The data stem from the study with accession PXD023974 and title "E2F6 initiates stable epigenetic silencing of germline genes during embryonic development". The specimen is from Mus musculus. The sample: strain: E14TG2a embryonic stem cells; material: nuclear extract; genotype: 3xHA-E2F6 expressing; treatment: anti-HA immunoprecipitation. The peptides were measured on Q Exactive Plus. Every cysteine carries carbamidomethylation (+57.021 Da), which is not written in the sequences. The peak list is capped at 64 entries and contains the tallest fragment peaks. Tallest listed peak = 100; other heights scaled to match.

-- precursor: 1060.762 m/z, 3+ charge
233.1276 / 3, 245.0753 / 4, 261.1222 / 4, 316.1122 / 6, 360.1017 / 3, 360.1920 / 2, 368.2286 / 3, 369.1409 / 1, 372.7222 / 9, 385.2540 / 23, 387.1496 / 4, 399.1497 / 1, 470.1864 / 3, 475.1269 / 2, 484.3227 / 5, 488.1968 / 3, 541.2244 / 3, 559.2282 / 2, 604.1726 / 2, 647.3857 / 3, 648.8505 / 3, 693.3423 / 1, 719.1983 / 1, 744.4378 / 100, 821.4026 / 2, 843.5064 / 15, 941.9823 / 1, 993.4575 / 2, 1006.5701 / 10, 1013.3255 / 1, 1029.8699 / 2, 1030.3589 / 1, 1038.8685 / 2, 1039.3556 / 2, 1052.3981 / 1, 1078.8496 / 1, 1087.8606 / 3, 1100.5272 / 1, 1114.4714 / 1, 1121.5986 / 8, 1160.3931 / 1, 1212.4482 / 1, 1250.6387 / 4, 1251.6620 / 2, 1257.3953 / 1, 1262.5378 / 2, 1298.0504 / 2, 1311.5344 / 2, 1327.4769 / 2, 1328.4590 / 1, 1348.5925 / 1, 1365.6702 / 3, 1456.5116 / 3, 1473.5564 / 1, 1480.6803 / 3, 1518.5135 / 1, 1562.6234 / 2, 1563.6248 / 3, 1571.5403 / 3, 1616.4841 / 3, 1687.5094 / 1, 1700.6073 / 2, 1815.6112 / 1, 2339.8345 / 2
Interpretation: ADEATAGGS[Phospho]RSEDEDEDDEDYVPYVPLR, 60%; ADEATAGGSRS[Phospho]EDEDEDDEDYVPYVPLR, 40%
Too few site-determining ions to place the modification firmly.
Taxon: Mus musculus | Neutral mass: 3179.264 Da
Identified fragments under the best match:
233.1276: int PY-CO
245.0753: int DE
261.1222: int PY
316.1122: b3
360.1017: int DED
360.1920: int YVP
368.2286: y3-NH3
369.1409: b4-H2O
372.7222: y6++
385.2540: y3
387.1496: b4
470.1864: b5-H2O
475.1269: int DEDD
484.3227: y4
488.1968: b5
541.2244: b6-H2O
559.2282: b6
647.3857: y5
744.4378: y6
843.5064: y7
1006.5701: y8
1038.8685: b20-H3PO4++
1039.3556: b20-H3PO4++ isotope
1078.8496: b20-H2O++
1087.8606: b20++
1114.4714: b12-H3PO4
1121.5986: y9
1160.3931: b21-H2O++
1212.4482: b12
1250.6387: y10
1251.6620: y10 isotope
1262.5378: y22-H3PO4++
1298.0504: y23-H3PO4++
1311.5344: y22++
1327.4769: b13
1328.4590: b13 isotope
1365.6702: y11
1456.5116: b14
1473.5564: b15-H3PO4
1480.6803: y12
1571.5403: b15
1815.6112: b17